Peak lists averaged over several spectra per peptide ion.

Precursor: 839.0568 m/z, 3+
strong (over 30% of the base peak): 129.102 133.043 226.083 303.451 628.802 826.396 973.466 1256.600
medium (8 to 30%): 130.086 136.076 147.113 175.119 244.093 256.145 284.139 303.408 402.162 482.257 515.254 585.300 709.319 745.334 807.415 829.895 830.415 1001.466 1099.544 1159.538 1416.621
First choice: ASNELAKEQGAC[+57.0215]PWFNETTYAK
Reliability: 0.90
Could also be: none
Chemical formula: C110H163N29O37S; Monoisotopic mass: 2514.1485 Da; Explained intensity: 76%; Protein: Ribonucleoside-diphosphate reductase 1 subunit alpha (nrdA, P00452); Position in protein: 554-575; Protein's organism: Escherichia coli; Order not fixed by the main ion series: A1-E4, A6-A11, N16-T18, T19-A21
Peak assignments: [(129.102, "y1-H2O"), (130.086, "y1-NH3"), (133.043, "immonium C(cam)"), (136.076, "immonium Y"), (147.113, "y1"), (226.083, "internal NE-H2O"), (244.093, "internal NE"), (256.145, "internal PW-CO"), (284.139, "internal PW"), (402.162, "b4"), (482.257, "y4"), (515.254, "b5"), (628.802, "y10^2+"), (826.396, "y7"), (973.466, "y8"), (1099.544, "b11"), (1159.538, "y9"), (1256.600, "y10"), (1416.621, "y11")]

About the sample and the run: Derived from Escherichia coli. Fragmentation was done with HCD.